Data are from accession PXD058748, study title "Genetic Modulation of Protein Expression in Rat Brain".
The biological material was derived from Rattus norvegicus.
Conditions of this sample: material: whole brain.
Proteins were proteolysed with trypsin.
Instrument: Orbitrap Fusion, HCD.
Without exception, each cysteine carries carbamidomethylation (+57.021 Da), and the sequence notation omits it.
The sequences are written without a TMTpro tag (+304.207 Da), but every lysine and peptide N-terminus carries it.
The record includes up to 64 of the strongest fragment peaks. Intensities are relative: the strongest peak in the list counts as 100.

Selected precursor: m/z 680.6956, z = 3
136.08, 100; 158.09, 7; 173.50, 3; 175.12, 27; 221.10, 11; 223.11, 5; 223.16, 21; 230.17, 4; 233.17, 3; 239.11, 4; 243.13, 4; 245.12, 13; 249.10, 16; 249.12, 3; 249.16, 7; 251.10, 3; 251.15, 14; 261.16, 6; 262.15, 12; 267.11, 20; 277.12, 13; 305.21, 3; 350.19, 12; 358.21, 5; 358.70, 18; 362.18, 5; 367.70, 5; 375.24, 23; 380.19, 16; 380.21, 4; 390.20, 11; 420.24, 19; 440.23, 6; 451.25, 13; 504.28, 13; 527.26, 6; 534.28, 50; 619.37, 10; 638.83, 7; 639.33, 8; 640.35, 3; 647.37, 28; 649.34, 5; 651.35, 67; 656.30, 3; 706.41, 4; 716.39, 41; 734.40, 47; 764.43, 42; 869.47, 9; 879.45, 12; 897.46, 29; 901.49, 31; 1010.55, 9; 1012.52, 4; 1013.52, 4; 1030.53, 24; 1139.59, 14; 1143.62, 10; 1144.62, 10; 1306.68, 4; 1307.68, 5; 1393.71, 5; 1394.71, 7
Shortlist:
1. DNLSYIEHIFEISR | 99%
Modifications: only the fixed ones; Calculated mass: 2039.0648 Da; Mass error: +0.1 ppm; Backbone bonds with an ion: 13 of 13; From protein: Astrocytic phosphoprotein PEA-15 (Pea15, Q5U318); Stretches of unproven order: none
Peak labels: 175.12 = y1; 262.15 = y2; 375.24 = y3; 504.28 = y4; 651.35 = y5; 764.43 = y6; 901.49 = y7; 451.25 = y7 2+; 1030.53 = y8; 1143.62 = y9; 1306.68 = y10; 1393.71 = y11; 420.24 = b1; 534.28 = b2; 647.37 = b3; 734.40 = b4; 897.46 = b5; 1010.55 = b6; 1139.59 = b7; 638.83 = b8 2+; 158.09 = y1-NH3; 245.12 = y2-NH3; 358.21 = y3-NH3; 1012.52 = y8-H2O; 716.39 = b4-H2O; 879.45 = b5-H2O; 619.37 = a3; 706.41 = a4; 869.47 = a5; 223.11 = SY-CO internal; 223.16 = HI-CO internal; 233.17 = IF-CO internal; 239.11 = EH-CO internal; 243.13 = IE internal; 249.10 = EH-H2O internal; 249.12 = FE-CO internal; 251.10 = SY internal; 251.15 = HI internal; 261.16 = IF internal; 267.11 = EH internal; 277.12 = FE internal; 362.18 = IEH-H2O internal; 380.19 = IEH internal; 390.20 = IFE internal; 527.26 = EHIF internal; 136.08 = imm(Y); 305.21 = whole tag; 639.33 = b8 2+ 13C; 1013.52 = y8-H2O 13C; 1144.62 = y9 13C; 1307.68 = y10 13C; 1394.71 = y11 13C